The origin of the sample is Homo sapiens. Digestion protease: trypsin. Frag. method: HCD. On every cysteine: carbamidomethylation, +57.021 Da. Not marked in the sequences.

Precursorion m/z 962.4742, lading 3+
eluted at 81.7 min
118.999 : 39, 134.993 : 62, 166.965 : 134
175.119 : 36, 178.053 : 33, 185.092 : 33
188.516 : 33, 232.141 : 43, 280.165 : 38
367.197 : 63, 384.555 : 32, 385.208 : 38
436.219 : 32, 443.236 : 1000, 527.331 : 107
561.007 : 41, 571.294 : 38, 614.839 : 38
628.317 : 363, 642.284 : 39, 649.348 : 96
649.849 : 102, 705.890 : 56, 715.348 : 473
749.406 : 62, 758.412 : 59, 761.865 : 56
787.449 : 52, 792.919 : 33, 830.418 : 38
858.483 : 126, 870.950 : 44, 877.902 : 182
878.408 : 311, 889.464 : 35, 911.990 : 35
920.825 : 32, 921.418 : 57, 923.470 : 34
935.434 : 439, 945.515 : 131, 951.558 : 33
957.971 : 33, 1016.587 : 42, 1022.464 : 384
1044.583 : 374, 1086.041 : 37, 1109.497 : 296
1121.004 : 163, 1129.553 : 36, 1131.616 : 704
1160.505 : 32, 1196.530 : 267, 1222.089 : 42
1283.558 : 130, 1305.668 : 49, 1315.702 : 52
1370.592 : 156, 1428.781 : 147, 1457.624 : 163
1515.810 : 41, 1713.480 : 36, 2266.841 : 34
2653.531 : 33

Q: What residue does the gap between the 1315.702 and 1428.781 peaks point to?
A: Taking the difference yields 113.079, in agreement with leucine or isoleucine (L/I), residue mass 113.084.

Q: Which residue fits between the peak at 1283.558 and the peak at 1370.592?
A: The spacing comes out at 87.034. That corresponds to serine (S), residue mass 87.032.

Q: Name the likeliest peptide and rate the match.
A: GLLSRPYASVSPSLSSSSSSGYSGQPNGR (high, 99%)

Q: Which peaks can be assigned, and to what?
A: y4 443.236, b11 1131.616, y7 715.348, y9 935.434, y10 1022.464, b10 1044.583, y6 628.317, y8 878.408, y11 1109.497, y12 1196.530, y18++ 877.902, y15 1457.624, y14 1370.592, b14 1428.781, b9 945.515, y13 1283.558, b8 858.483, b5 527.331, b13-H2O++ M+1 649.849, b13-H2O++ 649.348, b15-H2O++ 749.406, b15++ 758.412, y19++ 921.418, b14-H2O++ 705.890, b13 1315.702, b7 787.449, y2 232.141, a10 1016.587, b25++ 1222.089, b15 1515.810, y13++ 642.284, b12++ 614.839, y5 571.294, int. SPSL 385.208, b22++ 1086.041, b23++ 1129.553, y1 175.119, b19-H2O++ 923.470, int. SP 185.092, b16-H2O++ 792.919

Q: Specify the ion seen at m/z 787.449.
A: That peak, m/z 787.449, is b7: the first 7 residues (GLLSRPY), charge 1+.

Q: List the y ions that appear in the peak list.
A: y1, y2, y4, y5, y6, y7, y8, y9, y10, y11, y12, y13, y14, y15, y18 and y19.

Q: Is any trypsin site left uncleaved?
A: None.

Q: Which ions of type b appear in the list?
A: b5, b7, b8, b9, b10, b11, b12, b13, b14, b15, b22, b23 and b25.